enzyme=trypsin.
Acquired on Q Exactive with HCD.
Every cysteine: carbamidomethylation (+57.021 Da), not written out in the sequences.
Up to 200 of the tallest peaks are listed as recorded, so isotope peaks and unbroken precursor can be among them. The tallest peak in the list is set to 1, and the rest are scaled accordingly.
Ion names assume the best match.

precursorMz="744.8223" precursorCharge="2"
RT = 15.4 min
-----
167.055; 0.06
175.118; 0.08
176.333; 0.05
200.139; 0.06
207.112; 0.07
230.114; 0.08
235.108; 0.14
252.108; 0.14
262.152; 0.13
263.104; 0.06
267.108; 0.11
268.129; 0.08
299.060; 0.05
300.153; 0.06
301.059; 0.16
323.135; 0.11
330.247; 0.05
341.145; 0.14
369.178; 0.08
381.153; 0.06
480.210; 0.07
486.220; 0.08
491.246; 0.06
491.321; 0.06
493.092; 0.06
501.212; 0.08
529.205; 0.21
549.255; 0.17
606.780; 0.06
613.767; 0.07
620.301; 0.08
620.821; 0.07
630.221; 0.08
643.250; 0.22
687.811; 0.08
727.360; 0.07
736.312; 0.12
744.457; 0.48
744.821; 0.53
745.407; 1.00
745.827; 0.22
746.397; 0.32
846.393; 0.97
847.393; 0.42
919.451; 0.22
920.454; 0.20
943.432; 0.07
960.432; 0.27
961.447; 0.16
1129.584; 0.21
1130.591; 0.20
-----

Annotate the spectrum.
175.118 [y1], 262.152 [y2], 620.301 [y5], 846.393 [y7], 960.432 [y8], 549.255 [y9²⁺], 613.767 [y10²⁺], 263.104 [b2], 529.205 [b4], 643.250 [b5], 235.108 [a2], 501.212 [a4], 736.312 [parent-NH3²⁺], 744.821 [parent²⁺], 230.114 [int TQ], 252.108 [int HN], 267.108 [int EH], 323.135 [int NPE-H2O], 341.145 [int NPE], 381.153 [int EHN], 847.393 [y7 isotope]

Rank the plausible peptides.
DFEHNPETQESR - 0.99

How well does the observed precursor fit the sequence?
The computed m/z is 744.8211; the error is therefore +1.6 ppm.

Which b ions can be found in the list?
b2, b4 and b5.

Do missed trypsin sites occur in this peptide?
No missed sites.

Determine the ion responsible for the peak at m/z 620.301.
m/z 620.301 is identified as y5, representing the last 5 residues (TQESR), charge 1+.